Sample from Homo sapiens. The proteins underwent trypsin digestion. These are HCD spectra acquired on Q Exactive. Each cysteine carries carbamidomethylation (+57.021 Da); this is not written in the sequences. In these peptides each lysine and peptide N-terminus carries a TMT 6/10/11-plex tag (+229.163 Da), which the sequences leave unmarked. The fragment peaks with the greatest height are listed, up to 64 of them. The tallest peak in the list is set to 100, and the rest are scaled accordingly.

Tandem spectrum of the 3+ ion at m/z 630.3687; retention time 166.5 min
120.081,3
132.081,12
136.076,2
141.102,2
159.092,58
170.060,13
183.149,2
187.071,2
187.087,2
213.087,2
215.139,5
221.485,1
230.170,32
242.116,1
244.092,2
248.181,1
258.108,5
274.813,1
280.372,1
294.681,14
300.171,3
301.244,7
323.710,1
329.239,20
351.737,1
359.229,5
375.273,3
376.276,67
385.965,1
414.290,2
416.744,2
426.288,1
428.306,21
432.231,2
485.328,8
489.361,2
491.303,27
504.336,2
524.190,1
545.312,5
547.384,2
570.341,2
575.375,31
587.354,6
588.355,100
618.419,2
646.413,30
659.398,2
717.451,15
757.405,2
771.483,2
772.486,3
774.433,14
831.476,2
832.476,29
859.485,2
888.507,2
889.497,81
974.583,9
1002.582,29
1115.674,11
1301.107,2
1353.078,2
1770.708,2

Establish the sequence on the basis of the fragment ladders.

Charge 3+ and m/z 630.3687 put the neutral mass of the precursor at 1888.084 Da.

The y ladder begins at 19.018 (water plus a proton) and is read from the C-terminus:
y1 376.276: +357.258 = K(+229.16)
y2 491.303: +115.027 = D
y3 588.355: +97.052 = P
y4 774.433: +186.078 = W
MH+ - last y ion: 1114.66 = residues left unassigned

b ions, from the N-terminus, starting at a proton (1.007):
b1 329.239: +328.232 = V with the terminal +229.16
b2 428.306: +99.067 = V
b3 575.375: +147.069 = F
b4 646.413: +71.038 = A
b5 717.451: +71.038 = A
b6 832.476: +115.025 = D
b7 889.497: +57.021 = G
b8 1002.582: +113.085 = L/I
b9 1115.674: +113.092 = L/I

Match: VVFAADGILWPDK, calculated mass 1888.086 Da. The masses do not tell L from I, so that choice is not read from the ladders.

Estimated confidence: 0.99
Explained peaks: immonium F at 120.081, immonium W at 159.092, int AD at 187.071, int PD at 213.087, intact tag at 230.170, int ADG at 244.092, int AAD at 258.108, y3^2+ at 294.681, int LW at 300.171, a1 at 301.244, b1 at 329.239, y1 at 376.276, b2 at 428.306, y2 at 491.303, a3 at 547.384, y3-H2O at 570.341, b3 at 575.375, y3 at 588.355, a4 at 618.419, b4 at 646.413, b5 at 717.451, y4-NH3 at 757.405, y4 at 774.433, b6 at 832.476, b7 at 889.497, a8 at 974.583, b8 at 1002.582, b9 at 1115.674